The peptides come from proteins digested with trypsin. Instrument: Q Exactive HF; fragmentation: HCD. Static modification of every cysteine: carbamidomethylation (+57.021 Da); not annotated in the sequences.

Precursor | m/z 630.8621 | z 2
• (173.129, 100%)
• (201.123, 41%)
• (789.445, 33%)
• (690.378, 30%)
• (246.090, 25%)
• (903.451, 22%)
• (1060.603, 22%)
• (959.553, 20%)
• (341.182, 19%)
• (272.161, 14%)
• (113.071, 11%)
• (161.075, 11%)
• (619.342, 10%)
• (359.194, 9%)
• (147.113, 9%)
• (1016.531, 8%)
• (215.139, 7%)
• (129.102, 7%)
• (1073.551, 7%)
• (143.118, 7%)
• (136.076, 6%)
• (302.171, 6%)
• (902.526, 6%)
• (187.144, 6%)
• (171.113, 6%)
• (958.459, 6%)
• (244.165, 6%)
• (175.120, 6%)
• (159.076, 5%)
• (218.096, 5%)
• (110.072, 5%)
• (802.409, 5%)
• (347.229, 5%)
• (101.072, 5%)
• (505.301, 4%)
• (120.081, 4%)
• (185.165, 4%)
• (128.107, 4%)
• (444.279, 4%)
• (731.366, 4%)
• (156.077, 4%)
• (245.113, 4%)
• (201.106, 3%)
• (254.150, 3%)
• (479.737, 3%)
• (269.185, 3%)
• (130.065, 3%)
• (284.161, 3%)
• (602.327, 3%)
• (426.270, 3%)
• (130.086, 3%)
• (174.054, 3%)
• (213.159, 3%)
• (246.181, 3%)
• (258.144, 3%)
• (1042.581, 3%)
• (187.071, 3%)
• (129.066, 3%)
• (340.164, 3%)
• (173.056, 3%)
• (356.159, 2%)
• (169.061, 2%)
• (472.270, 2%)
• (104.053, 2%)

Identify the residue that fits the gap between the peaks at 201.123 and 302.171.
Peak-to-peak difference 101.048; matches threonine (T), residue mass 101.048.

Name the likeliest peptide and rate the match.
SITGIVANGTTVK (confidence 0.99)

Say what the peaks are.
{"173.129": "a2", "201.123": "b2", "789.445": "y8", "690.378": "y7", "1060.603": "y11", "959.553": "y10", "341.182": "b4-H2O", "272.161": "int. ITG", "619.342": "y6", "359.194": "b4", "147.113": "y1", "215.139": "int. IT", "129.102": "y1-H2O", "143.118": "int. GI-CO", "302.171": "b3", "902.526": "y9", "187.144": "int. IT-CO", "171.113": "int. GI", "159.076": "int. TG", "347.229": "y3", "505.301": "y5", "185.165": "int. IV-CO", "444.279": "a5", "254.150": "int. ITG-H2O", "284.161": "b3-H2O", "130.086": "y1-NH3", "213.159": "int. IV", "246.181": "y2", "1042.581": "y11-H2O", "472.270": "b5"}

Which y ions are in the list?
y1, y2, y3, y5, y6, y7, y8, y9, y10 and y11.

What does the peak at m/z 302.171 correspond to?
The peak at m/z 302.171 is the ion b3, which here means the first 3 residues (SIT), charge 1+.

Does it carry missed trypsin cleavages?
None.